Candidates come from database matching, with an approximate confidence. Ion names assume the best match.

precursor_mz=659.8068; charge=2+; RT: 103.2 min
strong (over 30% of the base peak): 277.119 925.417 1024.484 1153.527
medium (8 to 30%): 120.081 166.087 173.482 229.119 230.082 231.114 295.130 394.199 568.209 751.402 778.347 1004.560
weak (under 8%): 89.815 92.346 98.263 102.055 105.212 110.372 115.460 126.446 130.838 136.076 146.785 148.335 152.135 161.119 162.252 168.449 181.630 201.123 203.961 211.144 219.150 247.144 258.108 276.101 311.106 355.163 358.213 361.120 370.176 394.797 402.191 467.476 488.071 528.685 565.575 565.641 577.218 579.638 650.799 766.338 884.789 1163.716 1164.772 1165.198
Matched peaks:
- 102.055: imm(E)
- 120.081: imm(F)
- 136.076: imm(Y)
- 166.087: y1
- 201.123: VE-CO internal
- 211.144: PL internal
- 219.150: FV-CO internal
- 229.119: VE internal
- 247.144: FV internal
- 258.108: QE internal
- 276.101: M(ox)Q internal
- 277.119: y2-H2O
- 295.130: y2
- 311.106: b2
- 355.163: QEP internal
- 358.213: PLF internal
- 394.199: y3
- 568.209: b4
- 650.799: p-H2O++
- 751.402: y6
- 778.347: b6
- 925.417: b7
- 1024.484: b8
- 1153.527: b9
Proposed peptide: YM(ox)QEPLFVEF (confident)
Elemental formula: C63H87N11O18S; From protein: Zinc finger HIT domain-containing protein 3 (ZNHIT3, Q15649); Protein's organism: Homo sapiens; Precursor neutral mass: 1317.599 Da; Residues the ladder does not order: Y1-M2, Q3-E4, P5-L6

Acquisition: Sample organism: Homo sapiens. Recorded for this sample: run type: fraction series; strain: SK-N-MC expressing HLA-A*02:01; material: cells; health: Ewing sarcoma; treatment: untreated; extract: HLA class I peptides (bb7.2 immunoprecipitation); fraction: 3. Protease: none. Mass spectrometer: Orbitrap Fusion.